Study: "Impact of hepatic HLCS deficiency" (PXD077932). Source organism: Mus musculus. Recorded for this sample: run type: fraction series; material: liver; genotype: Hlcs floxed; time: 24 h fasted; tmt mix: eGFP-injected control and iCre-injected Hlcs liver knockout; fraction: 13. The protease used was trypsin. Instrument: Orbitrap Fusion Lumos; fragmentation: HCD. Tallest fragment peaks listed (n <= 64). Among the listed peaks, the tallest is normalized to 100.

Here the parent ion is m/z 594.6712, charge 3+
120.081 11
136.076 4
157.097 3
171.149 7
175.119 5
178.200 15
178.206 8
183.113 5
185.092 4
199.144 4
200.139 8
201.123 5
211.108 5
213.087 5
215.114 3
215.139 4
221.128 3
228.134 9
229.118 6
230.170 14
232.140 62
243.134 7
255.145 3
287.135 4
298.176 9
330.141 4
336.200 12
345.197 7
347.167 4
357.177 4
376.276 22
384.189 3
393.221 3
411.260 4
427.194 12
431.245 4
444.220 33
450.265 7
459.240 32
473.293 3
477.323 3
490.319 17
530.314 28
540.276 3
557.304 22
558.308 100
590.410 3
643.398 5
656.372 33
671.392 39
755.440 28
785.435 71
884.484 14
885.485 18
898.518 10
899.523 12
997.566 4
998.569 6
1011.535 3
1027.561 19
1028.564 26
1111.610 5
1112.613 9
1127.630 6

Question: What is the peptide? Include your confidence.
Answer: [TMT6plex]-DNVINLEVVLPDGR
Confidence: 0.99

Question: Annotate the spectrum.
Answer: 171.149 int VV-CO, 175.119 y1, 185.092 int PD-CO, 199.144 int VV, 200.139 int IN-CO, 201.123 int EV-CO, 211.108 int EV-H2O, 213.087 int PD, 215.114 y2-NH3, 215.139 int LE-CO, 228.134 int IN, 229.118 int EV, 230.170 cleaved tag, 232.140 y2, 243.134 int LE, 330.141 y3-NH3, 345.197 b1, 347.167 y3, 357.177 int NLE, 427.194 y4-NH3, 431.245 a2, 444.220 y4, 459.240 b2, 530.314 a3, 540.276 y5-NH3, 557.304 y5, 558.308 b3, 643.398 a4, 656.372 y6, 671.392 b4, 755.440 y7, 785.435 b5, 884.484 y8, 898.518 b6, 997.566 y9, 1027.561 b7, 1111.610 y10

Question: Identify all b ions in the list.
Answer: b1, b2, b3, b4, b5, b6 and b7.

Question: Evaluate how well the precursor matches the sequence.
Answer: Calculated m/z: 594.6701; error: +1.8 ppm.